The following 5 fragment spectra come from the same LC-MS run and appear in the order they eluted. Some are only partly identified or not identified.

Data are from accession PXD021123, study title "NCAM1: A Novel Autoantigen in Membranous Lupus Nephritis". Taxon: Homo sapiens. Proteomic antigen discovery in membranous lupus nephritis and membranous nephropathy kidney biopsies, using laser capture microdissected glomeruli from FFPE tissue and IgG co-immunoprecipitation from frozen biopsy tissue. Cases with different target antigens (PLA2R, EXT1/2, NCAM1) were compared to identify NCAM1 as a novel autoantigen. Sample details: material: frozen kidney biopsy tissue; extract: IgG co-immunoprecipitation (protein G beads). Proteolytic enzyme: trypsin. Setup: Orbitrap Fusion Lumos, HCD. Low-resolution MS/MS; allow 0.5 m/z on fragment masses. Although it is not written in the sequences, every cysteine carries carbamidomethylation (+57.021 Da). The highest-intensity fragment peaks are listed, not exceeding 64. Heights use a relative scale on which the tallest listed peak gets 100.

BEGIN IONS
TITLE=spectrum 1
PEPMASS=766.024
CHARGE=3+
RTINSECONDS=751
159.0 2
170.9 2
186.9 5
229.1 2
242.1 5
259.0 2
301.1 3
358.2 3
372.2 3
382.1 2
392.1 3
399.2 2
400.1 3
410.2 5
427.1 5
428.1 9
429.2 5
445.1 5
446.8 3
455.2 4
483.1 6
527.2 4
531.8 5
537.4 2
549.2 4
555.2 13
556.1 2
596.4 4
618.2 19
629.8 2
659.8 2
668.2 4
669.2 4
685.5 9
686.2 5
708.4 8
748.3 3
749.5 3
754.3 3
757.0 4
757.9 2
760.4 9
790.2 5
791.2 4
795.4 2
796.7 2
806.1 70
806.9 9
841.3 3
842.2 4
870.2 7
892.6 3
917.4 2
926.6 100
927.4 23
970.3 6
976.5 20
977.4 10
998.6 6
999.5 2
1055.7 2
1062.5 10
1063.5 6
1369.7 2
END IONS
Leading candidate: GENGSP[+15.9949]GAP[+15.9949]GAP[+15.9949]GHP[+15.9949]GPP[+15.9949]GPVGPAGK (confidence 70%) or none of these (confidence 30%)
Identified fragments: 301.1 b3; 358.2 b4; 372.2 y4; 427.1 b5-18; 428.1 b5-17; 445.1 b5; 446.8 y10(2+); 531.8 y12(2+); 549.2 b13(2+); 618.2 b14(2+) or y21(3+); 668.2 b8-18; 685.5 y15(2+); 686.2 b8; 749.5 y17(2+); 760.4 parent-18(3+); 795.4 y9; 806.1 y18(2+); 892.6 y10; 926.6 y21(2+); 998.6 y23(2+); 1055.7 y24(2+); 1062.5 y12; 1063.5 y12+i; 1369.7 y15

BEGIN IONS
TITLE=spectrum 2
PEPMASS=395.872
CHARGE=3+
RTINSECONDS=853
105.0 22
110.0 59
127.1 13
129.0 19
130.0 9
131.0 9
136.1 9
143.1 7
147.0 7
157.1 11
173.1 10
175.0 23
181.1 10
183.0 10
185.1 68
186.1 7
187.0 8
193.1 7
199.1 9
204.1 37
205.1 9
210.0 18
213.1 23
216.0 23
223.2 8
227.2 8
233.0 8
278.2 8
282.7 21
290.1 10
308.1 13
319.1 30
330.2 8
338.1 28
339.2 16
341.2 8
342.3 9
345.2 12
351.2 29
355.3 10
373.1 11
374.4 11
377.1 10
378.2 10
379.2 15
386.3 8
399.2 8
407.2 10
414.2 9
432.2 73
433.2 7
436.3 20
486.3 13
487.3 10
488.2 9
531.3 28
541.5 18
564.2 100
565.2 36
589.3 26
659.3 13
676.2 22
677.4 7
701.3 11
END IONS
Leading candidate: SQVGLHPEYR (confidence 99%)
Bond coverage: 6 of 9; Peptide ends: one end was not made by the enzyme; Order taken from the database: S1-Q2, G4-L5, P7-E8
Identified fragments: 110.0 Imm-H; 136.1 Imm-Y; 157.1 y1-18; 175.0 y1; 199.1 b2-17; 216.0 b2; 338.1 y2; 351.2 y5(2+) or b7-18(2+); 436.3 y7(2+); 564.2 y4; 565.2 y4+i; 701.3 y5

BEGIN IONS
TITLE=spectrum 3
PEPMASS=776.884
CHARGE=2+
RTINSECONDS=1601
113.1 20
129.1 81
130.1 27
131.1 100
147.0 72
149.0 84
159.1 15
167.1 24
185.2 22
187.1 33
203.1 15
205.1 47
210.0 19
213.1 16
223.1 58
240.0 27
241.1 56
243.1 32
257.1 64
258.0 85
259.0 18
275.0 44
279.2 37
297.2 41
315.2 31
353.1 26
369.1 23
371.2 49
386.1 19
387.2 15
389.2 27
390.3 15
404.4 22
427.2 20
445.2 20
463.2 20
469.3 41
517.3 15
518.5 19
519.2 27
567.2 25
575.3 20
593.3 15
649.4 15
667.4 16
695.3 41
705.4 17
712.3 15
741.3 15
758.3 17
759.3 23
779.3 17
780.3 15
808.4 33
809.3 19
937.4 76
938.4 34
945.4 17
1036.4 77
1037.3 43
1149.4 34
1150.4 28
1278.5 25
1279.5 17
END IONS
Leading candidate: HETAQQLEVLEQQ (confidence 99%)
Bond coverage: 8 of 12; Peptide ends: one end was not made by the enzyme; Order taken from the database: H1-Q5
Identified fragments: 129.1 y1-18; 147.0 y1; 257.1 y2-18; 258.0 y2-17; 275.0 y2; 386.1 y3-18; 469.3 b8(2+); 517.3 y4; 567.2 b5; 575.3 b10(2+); 695.3 b6; 808.4 b7; 809.3 b7+i; 937.4 b8; 938.4 b8+i; 1036.4 b9; 1037.3 b9+i; 1149.4 b10; 1150.4 b10+i; 1278.5 b11; 1279.5 b11+i

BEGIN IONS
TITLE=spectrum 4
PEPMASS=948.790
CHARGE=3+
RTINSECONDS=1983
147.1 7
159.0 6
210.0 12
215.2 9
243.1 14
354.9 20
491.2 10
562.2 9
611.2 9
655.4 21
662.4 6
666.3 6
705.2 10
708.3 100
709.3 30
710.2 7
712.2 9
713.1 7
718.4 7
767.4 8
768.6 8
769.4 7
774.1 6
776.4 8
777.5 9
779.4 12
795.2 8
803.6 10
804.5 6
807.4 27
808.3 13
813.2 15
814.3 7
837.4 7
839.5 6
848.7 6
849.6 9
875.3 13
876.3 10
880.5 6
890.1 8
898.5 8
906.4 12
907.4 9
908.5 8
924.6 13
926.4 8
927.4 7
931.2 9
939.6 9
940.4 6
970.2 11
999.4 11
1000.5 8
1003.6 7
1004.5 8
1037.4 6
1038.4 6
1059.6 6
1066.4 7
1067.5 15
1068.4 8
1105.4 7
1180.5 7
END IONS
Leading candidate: IEPSSSHVAEGQTLDLNCVVPGQAHAQ (confidence 99%)
Bond coverage: 13 of 26; Peptide ends: one end was not made by the enzyme; Order taken from the database: I1-E2, P3-V8, A9-E10, G11-T13, G22-A26
Identified fragments: 147.1 y1; 215.2 a2; 243.1 b2; 354.9 y7(2+); 611.2 y6; 662.4 b13(2+); 705.2 y13(2+); 708.3 y7; 709.3 y7+i; 767.4 b15-18(2+); 776.4 b15(2+); 807.4 y8; 808.3 y8+i; 837.4 b8; 890.1 b17(2+); 906.4 y9; 970.2 b18(2+); 1004.5 y19(2+); 1037.4 b10; 1066.4 y10; 1180.5 y11

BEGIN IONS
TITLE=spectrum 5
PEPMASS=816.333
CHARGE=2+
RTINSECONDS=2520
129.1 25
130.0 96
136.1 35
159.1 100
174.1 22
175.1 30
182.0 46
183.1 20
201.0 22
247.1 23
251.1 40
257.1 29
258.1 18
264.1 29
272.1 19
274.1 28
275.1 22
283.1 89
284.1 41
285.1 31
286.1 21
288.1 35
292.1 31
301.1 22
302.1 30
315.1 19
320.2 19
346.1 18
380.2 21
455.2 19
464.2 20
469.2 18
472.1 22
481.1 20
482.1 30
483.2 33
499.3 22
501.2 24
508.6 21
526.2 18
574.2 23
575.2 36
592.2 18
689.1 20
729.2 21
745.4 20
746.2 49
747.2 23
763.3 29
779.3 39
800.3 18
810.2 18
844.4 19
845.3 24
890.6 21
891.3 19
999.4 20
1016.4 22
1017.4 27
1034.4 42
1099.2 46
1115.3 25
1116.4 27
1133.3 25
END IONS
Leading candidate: QYANDNGVDGEWTY (confidence 99%)
Bond coverage: 7 of 13; Peptide ends: one end was not made by the enzyme; Order taken from the database: Q1-Y2, A3-D5, N6-G7, V8-G10
Identified fragments: 136.1 Imm-Y; 159.1 Imm-W; 182.0 y1; 264.1 a2; 274.1 b2-18; 283.1 y2; 292.1 b2; 346.1 b3-17; 469.2 y3; 574.2 b5-18; 575.2 b5-17; 592.2 b5; 746.2 b7-17; 747.2 b7-17+i; 763.3 b7; 844.4 b8-18; 845.3 b8-17; 1016.4 b10-18; 1017.4 b10-17; 1034.4 b10